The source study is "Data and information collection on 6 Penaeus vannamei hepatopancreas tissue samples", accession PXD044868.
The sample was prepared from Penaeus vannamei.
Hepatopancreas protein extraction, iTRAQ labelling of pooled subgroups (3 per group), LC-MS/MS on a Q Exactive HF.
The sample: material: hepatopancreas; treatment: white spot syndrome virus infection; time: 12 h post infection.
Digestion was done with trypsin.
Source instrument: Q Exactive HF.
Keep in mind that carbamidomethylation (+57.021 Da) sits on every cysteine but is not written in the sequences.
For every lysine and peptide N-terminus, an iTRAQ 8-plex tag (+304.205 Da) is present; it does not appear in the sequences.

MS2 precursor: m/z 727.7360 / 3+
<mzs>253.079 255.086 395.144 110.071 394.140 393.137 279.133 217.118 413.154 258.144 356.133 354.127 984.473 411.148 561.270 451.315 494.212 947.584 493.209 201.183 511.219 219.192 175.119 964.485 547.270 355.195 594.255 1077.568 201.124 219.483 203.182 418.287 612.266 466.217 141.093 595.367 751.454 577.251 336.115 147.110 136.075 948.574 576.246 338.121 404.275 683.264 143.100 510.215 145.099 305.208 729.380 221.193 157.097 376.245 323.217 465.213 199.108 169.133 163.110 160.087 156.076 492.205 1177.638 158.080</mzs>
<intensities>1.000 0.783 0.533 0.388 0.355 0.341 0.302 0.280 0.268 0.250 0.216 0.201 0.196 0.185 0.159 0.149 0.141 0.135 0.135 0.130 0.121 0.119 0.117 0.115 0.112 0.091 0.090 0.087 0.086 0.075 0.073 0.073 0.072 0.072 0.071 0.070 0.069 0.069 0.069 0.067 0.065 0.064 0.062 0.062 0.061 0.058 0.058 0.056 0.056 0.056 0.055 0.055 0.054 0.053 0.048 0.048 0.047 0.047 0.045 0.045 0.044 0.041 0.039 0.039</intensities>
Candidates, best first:
1. AQSMFDHIPVGVGSK [fair]
Observed mass: 2180.186 Da
Explained peaks:
imm H	110.071
tag ion	305.208
b1	376.245
y1	451.315
b7^2	561.270
y3	595.367
y5	751.454
y7	947.584
b6	984.473